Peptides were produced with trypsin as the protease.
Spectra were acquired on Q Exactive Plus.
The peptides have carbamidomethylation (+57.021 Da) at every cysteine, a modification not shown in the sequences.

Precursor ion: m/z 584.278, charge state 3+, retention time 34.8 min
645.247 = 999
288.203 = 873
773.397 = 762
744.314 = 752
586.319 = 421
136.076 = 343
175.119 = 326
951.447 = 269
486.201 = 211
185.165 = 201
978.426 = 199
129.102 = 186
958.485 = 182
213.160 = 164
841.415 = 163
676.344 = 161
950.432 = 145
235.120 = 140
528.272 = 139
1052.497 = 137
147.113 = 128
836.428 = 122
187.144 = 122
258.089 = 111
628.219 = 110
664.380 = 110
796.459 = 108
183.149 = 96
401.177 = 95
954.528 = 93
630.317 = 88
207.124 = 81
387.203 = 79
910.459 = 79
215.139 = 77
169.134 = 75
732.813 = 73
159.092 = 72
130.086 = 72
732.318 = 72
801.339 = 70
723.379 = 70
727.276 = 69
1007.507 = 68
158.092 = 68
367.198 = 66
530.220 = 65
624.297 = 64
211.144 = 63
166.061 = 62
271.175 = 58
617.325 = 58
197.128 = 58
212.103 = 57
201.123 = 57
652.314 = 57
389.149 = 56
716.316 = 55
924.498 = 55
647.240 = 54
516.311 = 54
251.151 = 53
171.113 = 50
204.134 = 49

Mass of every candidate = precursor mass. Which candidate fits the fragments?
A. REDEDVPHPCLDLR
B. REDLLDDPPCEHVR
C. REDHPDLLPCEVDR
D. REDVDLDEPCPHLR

The answer is A, REDEDVPHPCLDLR. Tally of matched b and y ions: 14 for A, 2 for B, 2 for C and 4 for D.

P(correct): 99%
Matched peaks: 175.12 is y1, 288.20 is y2, 516.31 is y4, 676.34 is y5, 773.40 is y6, 387.20 is y6++, 910.46 is y7, 1007.51 is y8, 401.18 is b3, 530.22 is b4, 645.25 is b5, 744.31 is b6, 978.43 is b8, 732.32 is b12++, 158.09 is y1-NH3, 271.18 is y2-NH3, 628.22 is b5-NH3, 716.32 is a6, 950.43 is a8, 169.13 is internal VP-CO, 197.13 is internal VP, 207.12 is internal PH-CO, 235.12 is internal PH, 258.09 is internal PC, 389.15 is internal CLD, 486.20 is internal PCLD, 732.81 is b12++ isotope